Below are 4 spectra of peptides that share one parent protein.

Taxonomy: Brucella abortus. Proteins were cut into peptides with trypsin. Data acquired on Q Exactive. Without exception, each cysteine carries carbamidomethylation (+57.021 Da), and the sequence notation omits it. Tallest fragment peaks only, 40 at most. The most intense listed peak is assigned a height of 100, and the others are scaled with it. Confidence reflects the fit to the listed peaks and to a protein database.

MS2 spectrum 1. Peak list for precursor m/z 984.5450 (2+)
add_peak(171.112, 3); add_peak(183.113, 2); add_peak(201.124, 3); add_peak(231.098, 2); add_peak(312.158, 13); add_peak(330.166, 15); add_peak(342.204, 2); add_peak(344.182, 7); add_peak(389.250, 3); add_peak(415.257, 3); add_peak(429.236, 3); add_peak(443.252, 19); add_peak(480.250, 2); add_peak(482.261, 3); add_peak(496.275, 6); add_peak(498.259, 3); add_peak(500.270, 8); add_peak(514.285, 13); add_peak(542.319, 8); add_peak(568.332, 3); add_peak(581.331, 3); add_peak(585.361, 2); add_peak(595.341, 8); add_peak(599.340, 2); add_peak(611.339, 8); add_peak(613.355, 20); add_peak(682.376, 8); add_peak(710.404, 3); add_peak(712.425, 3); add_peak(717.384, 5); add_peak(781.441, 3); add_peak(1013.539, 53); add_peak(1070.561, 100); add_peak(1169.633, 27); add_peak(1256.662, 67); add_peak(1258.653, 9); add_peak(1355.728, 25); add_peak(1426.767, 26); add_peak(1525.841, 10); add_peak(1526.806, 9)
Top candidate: VTEIVAVSVGPAQAQETLR
Assignment confidence: almost certain, 99%
Runners-up: n/a
Matched peaks: 1070.561 = y10, 1256.662 = y12, 1013.539 = y9, 1169.633 = y11, 1426.767 = y14, 1355.728 = y13, 613.355 = b6, 443.252 = b4, 330.166 = b3, 312.158 = b3-H2O, 1525.841 = y15, 542.319 = b5, 595.341 = b6-H2O, 344.182 = internal TEI, 717.384 = y6, 781.441 = b8-H2O, 415.257 = a4, 389.250 = y3, 201.124 = b2, 171.112 = internal VA, 712.425 = b7, 585.361 = a6, 183.113 = b2-H2O, 342.204 = internal EIV, 231.098 = internal TE

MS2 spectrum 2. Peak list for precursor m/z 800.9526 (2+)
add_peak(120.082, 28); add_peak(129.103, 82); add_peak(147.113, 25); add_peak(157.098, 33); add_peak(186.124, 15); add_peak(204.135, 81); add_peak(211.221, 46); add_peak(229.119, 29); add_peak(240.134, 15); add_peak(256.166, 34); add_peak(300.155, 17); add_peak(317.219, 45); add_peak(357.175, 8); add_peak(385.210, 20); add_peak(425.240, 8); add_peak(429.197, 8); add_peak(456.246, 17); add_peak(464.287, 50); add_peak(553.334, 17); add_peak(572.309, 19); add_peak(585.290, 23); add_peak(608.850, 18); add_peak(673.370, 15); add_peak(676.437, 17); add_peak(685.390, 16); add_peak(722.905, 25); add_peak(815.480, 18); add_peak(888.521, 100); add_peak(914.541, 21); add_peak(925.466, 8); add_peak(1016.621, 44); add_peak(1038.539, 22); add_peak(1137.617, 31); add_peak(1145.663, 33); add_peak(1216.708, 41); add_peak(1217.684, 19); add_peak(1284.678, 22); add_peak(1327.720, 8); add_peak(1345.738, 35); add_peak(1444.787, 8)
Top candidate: GVVEAEKPDLVFLGK
Assignment confidence: almost certain, 99%
Runners-up: n/a
Matched peaks: 888.521 = y8, 129.103 = a2, 204.135 = y2, 464.287 = y4, 317.219 = y3, 1016.621 = y9, 1216.708 = y11, 1345.738 = y12, 256.166 = b3, 157.098 = b2, 1145.663 = y10, 1137.617 = b11, 229.119 = internal VE, 120.082 = Imm-F, 147.113 = y1, 722.905 = y13^2, 585.290 = b6, 1284.678 = b12, 1038.539 = b10, 385.210 = b4, 572.309 = internal PDLVF, 608.850 = y11^2, 456.246 = b5, 300.155 = internal VEA, 676.437 = y6, 685.390 = internal PDLVFL, 673.370 = y12^2, 186.124 = y2-H2O, 429.197 = internal VEAE, 1327.720 = y12-H2O, 1444.787 = y13, 925.466 = b9, 425.240 = internal PDLV

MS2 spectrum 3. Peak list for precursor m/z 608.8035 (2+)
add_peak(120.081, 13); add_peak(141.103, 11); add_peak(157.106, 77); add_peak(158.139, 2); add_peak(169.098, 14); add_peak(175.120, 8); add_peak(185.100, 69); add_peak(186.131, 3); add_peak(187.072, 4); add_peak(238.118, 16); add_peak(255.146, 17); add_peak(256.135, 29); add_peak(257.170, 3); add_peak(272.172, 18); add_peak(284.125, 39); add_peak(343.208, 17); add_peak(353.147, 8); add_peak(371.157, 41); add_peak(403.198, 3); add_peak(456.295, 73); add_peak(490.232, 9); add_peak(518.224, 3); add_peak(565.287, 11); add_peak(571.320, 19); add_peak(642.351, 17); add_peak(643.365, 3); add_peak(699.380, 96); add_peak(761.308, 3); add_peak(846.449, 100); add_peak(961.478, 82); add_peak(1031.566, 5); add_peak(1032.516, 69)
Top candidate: SPADFGADIAPR
Assignment confidence: almost certain, 99%
Runners-up: n/a
Matched peaks: 846.449 = y8, 699.380 = y7, 961.478 = y9, 456.295 = y4, 1032.516 = y10, 371.157 = b4, 284.125 = internal PAD, 571.320 = y5, 272.172 = y2, 343.208 = y3, 642.351 = y6, 255.146 = y2-NH3, 238.118 = b3-H2O, 169.098 = internal PA, 120.081 = Imm-F, 565.287 = y11^2, 141.103 = internal PA-CO, 490.232 = a5, 353.147 = b4-H2O, 175.120 = y1, 187.072 = internal AD, 518.224 = b5, 761.308 = b8

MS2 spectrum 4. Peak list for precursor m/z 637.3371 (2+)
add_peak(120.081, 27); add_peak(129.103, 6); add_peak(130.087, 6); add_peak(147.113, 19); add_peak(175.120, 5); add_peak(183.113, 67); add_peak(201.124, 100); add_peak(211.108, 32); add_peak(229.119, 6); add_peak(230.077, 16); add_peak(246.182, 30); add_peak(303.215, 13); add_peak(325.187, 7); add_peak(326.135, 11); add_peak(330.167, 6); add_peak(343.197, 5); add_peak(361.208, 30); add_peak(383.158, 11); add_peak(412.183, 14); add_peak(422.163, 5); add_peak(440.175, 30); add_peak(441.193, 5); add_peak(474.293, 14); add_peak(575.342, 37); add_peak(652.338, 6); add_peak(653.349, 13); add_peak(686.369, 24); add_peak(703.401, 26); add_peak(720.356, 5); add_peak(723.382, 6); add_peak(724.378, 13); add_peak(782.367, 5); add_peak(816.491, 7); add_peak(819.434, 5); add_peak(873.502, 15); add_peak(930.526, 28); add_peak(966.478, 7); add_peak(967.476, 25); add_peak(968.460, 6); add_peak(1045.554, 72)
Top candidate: EVDGGLQTIDVK
Assignment confidence: almost certain, 99%
Runners-up: n/a
Matched peaks: 201.124 = a2, 1045.554 = y10, 575.342 = y5, 211.108 = b2-H2O, 361.208 = y3, 440.175 = b5-H2O, 246.182 = y2, 930.526 = y9, 703.401 = y6, 686.369 = y6-NH3, 147.113 = y1, 230.077 = internal DGG, 873.502 = y8, 474.293 = y4, 383.158 = b4-H2O, 326.135 = b3-H2O, 816.491 = y7, 330.167 = internal TID, 130.087 = y1-NH3, 229.119 = b2, 129.103 = y1-H2O, 343.197 = y3-H2O, 782.367 = b8-H2O

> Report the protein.
Electron transfer flavoprotein subunit beta (etfB, Q57AT3).

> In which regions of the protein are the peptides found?
VTEIVAVSVGPAQAQETLR (55-73), GVVEAEKPDLVFLGK (103-117), EVDGGLQTIDVK (158-169), SPADFGADIAPR (203-214).

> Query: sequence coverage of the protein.
Sequence coverage is 23% (58 of 248 residues).